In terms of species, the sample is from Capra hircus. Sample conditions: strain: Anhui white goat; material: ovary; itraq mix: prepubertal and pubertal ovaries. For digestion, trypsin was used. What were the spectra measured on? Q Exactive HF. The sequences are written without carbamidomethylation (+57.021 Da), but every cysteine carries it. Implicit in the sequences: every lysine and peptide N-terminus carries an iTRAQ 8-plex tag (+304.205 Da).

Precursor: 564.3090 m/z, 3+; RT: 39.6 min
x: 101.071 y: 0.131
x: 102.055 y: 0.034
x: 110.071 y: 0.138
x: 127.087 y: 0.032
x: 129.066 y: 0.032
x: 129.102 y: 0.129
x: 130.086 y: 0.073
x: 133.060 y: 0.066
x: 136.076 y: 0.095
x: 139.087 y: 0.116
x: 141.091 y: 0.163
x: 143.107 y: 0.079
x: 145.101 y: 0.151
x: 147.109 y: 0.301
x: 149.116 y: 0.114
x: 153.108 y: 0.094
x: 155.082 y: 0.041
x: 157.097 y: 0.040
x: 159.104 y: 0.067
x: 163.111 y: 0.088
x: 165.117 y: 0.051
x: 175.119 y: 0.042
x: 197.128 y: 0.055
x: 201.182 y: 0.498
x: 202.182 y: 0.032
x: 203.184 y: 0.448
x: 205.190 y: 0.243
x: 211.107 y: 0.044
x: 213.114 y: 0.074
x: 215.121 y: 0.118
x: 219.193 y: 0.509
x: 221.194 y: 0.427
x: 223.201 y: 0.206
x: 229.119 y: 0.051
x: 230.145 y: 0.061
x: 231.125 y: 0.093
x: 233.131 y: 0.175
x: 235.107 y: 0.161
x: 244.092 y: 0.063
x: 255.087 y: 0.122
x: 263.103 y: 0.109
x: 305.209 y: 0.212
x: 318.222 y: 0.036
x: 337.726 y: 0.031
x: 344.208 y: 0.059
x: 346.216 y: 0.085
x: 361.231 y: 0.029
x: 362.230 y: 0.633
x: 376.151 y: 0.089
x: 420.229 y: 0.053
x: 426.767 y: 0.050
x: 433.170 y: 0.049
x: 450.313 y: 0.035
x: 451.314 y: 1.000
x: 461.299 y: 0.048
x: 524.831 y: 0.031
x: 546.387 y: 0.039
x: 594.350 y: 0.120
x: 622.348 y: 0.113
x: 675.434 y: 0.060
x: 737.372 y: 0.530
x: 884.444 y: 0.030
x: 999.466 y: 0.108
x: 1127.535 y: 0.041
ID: GPYDFDQIK - 99%
Modified residues: only the fixed ones
Chemical formula: C64[13C]14H119N17[15N]2O22
Source protein: WD repeat-containing protein 44 (WDR44, A0A452FJK1)
Position in protein: 492-500
Protein's organism: Capra hircus
Precursor neutral mass: 1689.905 Da
Residues the ladder does not order: P2-Y3
Fragment assignments: 451.314: y1, 362.230: b1, 737.372: b4, 305.209: whole tag, 101.071: immonium Q, 594.350: a3, 622.348: b3, 999.466: b6, 136.076: immonium Y, 675.434: y3-NH3, 1127.535: b7, 546.387: y2-H2O, 884.444: b5